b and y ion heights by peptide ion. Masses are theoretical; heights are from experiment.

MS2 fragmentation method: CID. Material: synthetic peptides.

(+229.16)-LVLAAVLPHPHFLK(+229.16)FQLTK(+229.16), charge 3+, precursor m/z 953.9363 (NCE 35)
343.254 14 b1, 376.276 15 y1, 433.271 2 y5²⁺, 442.323 15 b2, 477.323 9 y2,
555.407 20 b3, 572.376 5 b9²⁺, 590.407 6 y3, 611.900 3 y6²⁺, 620.903 2 b10²⁺,
626.444 24 b4, 668.442 3 y7²⁺, 689.432 8 b11²⁺, 697.481 39 b5, 718.466 7 y4,
741.976 9 y8²⁺, 762.966 7 b12²⁺, 796.549 55 b6, 810.505 11 y9²⁺, 819.508 6 b13²⁺,
859.032 85 y10²⁺, 865.534 14 y5, 909.633 73 b7, 927.561 11 y11²⁺, 976.088 100 y12²⁺,
998.137 17 b14²⁺, 1006.686 3 b8, 1032.630 15 y13²⁺, 1071.671 3 b15²⁺, 1082.164 14 y14²⁺,
1117.682 42 y15²⁺, 1135.701 15 b16²⁺, 1143.745 17 b9, 1153.201 43 y16²⁺, 1192.243 11 b17²⁺,
1209.743 41 y17²⁺, 1222.792 9 y6, 1240.798 3 b10, 1242.767 4 b18²⁺, 1259.277 24 y18²⁺,
1335.876 8 y7, 1377.857 3 b11, 1482.945 7 y8, 1620.004 4 y9, 1717.057 8 y10,
1951.168 2 y12

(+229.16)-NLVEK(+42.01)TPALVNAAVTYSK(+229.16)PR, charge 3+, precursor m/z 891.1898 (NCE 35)
272.172 5 y2, 315.218 8 y3²⁺, 344.213 3 b1, 428.260 2 b5²⁺, 440.266 11 y5²⁺,
457.297 21 b2, 478.784 11 b6²⁺, 540.324 2 y7²⁺, 556.366 26 b3, 562.829 39 b8²⁺,
575.843 14 y8²⁺, 619.371 4 b9²⁺, 629.430 5 y3, 668.383 7 y10²⁺, 668.906 13 b10²⁺,
685.408 23 b4, 716.462 8 y4, 717.917 11 y11²⁺, 725.927 9 b11²⁺, 761.446 20 b12²⁺,
774.459 21 y12²⁺, 796.964 21 b13²⁺, 855.514 17 b5, 858.504 100 y14²⁺, 879.525 12 y5,
909.028 8 y15²⁺, 956.561 30 b6, 978.554 2 b16²⁺, 980.573 38 y6, 994.081 9 y16²⁺,
1058.602 16 y17²⁺, 1079.641 19 y7, 1108.136 11 y18²⁺, 1124.651 3 b8, 1150.678 22 y8,
1200.699 23 b18²⁺, 1221.715 7 y9, 1249.225 15 b19²⁺, 1335.758 19 y10, 1336.804 15 b10,
1434.827 6 y11, 1592.921 4 b13

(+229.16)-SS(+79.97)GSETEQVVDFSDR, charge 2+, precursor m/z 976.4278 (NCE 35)
317.202 5 b1, 377.178 13 y3, 483.238 3 y8²⁺, 484.201 11 b2, 524.246 100 y4,
541.222 2 b3, 598.283 3 y10²⁺, 628.254 3 b4, 639.273 31 y5, 662.804 2 y11²⁺,
706.320 7 y12²⁺, 734.831 6 y13²⁺, 738.342 19 y6, 757.297 12 b5, 818.330 11 y14²⁺,
837.410 19 y7, 858.344 16 b6, 965.469 16 y8, 987.387 10 b7, 1094.511 9 y9,
1115.446 13 b8, 1195.559 19 y10, 1214.514 15 b9, 1313.582 28 b10, 1324.602 7 y11,
1411.634 11 y12, 1428.609 33 b11, 1468.655 32 y13, 1575.678 6 b12, 1662.710 4 b13,
1777.737 8 b14

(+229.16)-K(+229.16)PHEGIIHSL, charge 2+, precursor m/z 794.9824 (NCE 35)
320.195 1 y6²⁺, 356.193 13 y3, 469.277 4 y4, 504.306 11 b5²⁺, 560.848 27 b6²⁺,
587.428 44 b1, 617.390 41 b7²⁺, 639.382 8 y6, 684.481 1 b2, 685.919 100 b8²⁺,
729.435 40 b9²⁺, 768.425 5 y7, 821.540 10 b3, 950.582 15 b4, 1002.537 28 y9,
1007.604 4 b5, 1120.688 23 b6, 1233.772 38 b7

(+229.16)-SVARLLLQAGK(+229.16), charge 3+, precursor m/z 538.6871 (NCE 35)
317.202 10 b1, 322.208 21 b4²⁺, 376.276 14 y1, 378.750 7 b5²⁺, 416.271 14 b2,
433.297 83 y2, 435.292 17 b6²⁺, 486.326 7 y7²⁺, 487.308 14 b3, 491.834 24 b7²⁺,
504.334 100 y3, 555.863 45 b8²⁺, 564.377 3 y8²⁺, 591.382 28 b9²⁺, 599.895 17 y9²⁺,
619.893 17 b10²⁺, 632.393 52 y4, 649.430 31 y10²⁺, 745.477 34 y5, 858.561 10 y6,
869.577 7 b6, 971.645 7 y7, 982.661 7 b7, 1110.720 3 b8, 1181.757 3 b9

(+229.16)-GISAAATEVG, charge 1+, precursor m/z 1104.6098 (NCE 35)
400.276 7 b2, 487.308 10 b3, 558.345 17 b4, 629.382 27 b5, 700.419 33 b6,
705.341 1 y8, 801.467 30 b7, 818.425 1 y9, 930.509 86 b8, 1029.578 100 b9

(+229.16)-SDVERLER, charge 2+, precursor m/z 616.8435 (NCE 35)
175.119 10 y1, 287.177 3 y4²⁺, 304.162 3 y2, 317.202 10 b1, 401.233 13 y6²⁺,
408.724 17 b5²⁺, 417.246 20 y3, 432.229 83 b2, 465.266 7 b6²⁺, 529.788 60 b7²⁺,
531.298 17 b3, 573.347 70 y4, 660.340 43 b4, 801.458 47 y6, 816.441 13 b5,
929.525 7 b6, 1058.568 100 b7